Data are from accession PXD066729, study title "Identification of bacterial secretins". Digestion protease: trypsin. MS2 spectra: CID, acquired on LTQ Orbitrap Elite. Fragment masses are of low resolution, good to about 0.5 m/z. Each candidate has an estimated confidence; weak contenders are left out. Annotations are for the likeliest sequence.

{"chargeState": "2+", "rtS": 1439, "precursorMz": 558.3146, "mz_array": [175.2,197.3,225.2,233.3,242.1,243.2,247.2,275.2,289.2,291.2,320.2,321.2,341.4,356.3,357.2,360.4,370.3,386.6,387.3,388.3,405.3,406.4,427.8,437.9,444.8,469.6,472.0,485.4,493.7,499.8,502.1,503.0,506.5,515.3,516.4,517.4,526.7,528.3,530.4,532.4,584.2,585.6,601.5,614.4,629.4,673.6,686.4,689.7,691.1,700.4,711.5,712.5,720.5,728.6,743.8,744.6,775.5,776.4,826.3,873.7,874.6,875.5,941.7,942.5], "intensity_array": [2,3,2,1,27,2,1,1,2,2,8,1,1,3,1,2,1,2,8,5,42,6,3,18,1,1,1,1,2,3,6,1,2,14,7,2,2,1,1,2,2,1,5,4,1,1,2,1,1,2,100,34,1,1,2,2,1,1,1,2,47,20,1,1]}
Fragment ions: 515.3: y4, 614.4: y5 +V, 711.5: y6 +P, 356.3: y6^2, 874.6: y7 +Y, 437.9: y7^2, 502.1: y8^2 +K, 242.1: b2 +LK, 405.3: b3 +Y, 601.5: b5 +PV, 387.3: b3-18, 406.4: b3 M+1, 516.4: y4 M+1, 712.5: y6 M+1, 875.5: y7 M+1
Putative peptide: LKYPVPQDR (firm)
Modifications: none
Calculated mass: 1114.6135 Da
Bonds covered: 5 of 8
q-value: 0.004
Observed mass: 1114.615 Da
Order not shown by the fragments: P6-R9